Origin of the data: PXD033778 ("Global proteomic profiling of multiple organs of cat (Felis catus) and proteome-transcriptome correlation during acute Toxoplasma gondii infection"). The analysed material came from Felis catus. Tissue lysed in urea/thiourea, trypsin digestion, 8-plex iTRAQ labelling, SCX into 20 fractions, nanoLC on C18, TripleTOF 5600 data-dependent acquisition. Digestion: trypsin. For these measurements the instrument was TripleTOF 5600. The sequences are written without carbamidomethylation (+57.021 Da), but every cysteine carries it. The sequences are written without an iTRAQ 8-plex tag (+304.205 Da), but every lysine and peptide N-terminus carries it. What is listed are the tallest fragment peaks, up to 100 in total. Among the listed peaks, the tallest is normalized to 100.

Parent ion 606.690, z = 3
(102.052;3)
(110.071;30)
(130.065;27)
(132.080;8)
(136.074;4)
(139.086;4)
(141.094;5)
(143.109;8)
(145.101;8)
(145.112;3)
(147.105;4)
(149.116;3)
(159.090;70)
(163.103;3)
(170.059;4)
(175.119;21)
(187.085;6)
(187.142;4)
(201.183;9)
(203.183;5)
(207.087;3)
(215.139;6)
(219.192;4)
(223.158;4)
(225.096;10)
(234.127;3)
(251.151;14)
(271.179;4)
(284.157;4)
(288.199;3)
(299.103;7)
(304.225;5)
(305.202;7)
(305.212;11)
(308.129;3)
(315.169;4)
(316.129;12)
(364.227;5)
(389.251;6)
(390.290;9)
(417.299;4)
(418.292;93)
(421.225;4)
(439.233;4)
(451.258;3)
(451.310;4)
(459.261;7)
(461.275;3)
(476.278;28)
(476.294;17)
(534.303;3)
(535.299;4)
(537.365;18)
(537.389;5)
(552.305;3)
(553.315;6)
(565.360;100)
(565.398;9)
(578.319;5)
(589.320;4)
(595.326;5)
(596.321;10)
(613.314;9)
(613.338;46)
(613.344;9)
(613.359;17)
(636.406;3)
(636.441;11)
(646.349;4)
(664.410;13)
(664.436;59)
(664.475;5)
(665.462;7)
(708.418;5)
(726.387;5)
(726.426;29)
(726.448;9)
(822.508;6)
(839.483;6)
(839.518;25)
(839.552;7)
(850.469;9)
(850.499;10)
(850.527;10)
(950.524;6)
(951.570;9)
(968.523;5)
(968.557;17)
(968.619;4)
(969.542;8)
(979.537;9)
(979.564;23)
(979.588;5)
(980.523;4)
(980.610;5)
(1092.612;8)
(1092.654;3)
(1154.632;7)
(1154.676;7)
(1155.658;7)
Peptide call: LFVWEILHSTIR
Chance of being right: 0.99
Other possibilities: none
Mods: only the fixed ones | Chemical formula: C80[13C]7H136N21[15N]O20 | Calculated monoisotopic mass: 1817.0506 Da | Intensity explained: 59% | Backbone bonds with an ion: 11 of 11 | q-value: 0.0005 | Protein match: MIF4G domain-containing protein (NCBP1, A0ABI7WSG4) | Protein positions: 656-667 | Organism: Felis catus | Precursor neutral mass: 1817.048 Da | Stretches of unproven order: none
Interpreted peaks:
175.12 → y1
288.20 → y2
389.25 → y3
476.28 → y4
613.34 → y5
726.43 → y6
839.52 → y7
968.56 → y8
1154.63 → y9
418.29 → b1
565.36 → b2
664.44 → b3
850.50 → b4
979.56 → b5
1092.65 → b6
271.18 → y2-NH3
459.26 → y4-NH3
595.33 → y5-H2O
596.32 → y5-NH3
708.42 → y6-H2O
950.52 → y8-H2O
537.37 → a2
636.44 → a3
207.09 → internal HS-H2O
215.14 → internal TI
223.16 → internal LH-CO
225.10 → internal HS
251.15 → internal LH
316.13 → internal WE
439.23 → internal LHST
110.07 → imm. H
159.09 → imm. W
305.21 → tag ion